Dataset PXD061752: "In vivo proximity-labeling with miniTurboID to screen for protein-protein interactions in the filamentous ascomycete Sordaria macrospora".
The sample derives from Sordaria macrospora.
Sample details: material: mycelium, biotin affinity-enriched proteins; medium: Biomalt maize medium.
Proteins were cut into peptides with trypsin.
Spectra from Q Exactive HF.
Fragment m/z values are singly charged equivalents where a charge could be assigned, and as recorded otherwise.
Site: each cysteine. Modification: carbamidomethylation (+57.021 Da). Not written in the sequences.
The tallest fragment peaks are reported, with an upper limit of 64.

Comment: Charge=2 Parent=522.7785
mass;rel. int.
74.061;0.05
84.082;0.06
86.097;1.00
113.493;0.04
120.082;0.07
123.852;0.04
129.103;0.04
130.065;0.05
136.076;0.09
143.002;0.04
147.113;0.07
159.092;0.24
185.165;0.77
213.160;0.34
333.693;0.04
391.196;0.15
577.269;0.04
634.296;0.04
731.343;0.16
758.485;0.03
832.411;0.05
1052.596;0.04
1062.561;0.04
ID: LVTPGWFD[-18.0106]K
Probability correct: 0.85
Close rivals: none in contention
Mods: dehydration on D8
Monoisotopic mass: 1043.5440 Da
Mass error: -1.5 ppm
Matched intensity: 88%
Cleavages seen: 6 of 8
Observed mass: 1043.542 Da
Assignments:
- 86.10: L/I immonium
- 185.17: a2+
- 213.16: b2+
- 159.09: W immonium
- 731.34: y6+
- 391.20: y3+
- 120.08: F immonium
- 147.11: y1+
- 84.08: K-NH3 immonium
- 74.06: T immonium
- 832.41: y7+
- 129.10: y1-H2O+
- 577.27: y4+
- 634.30: y5+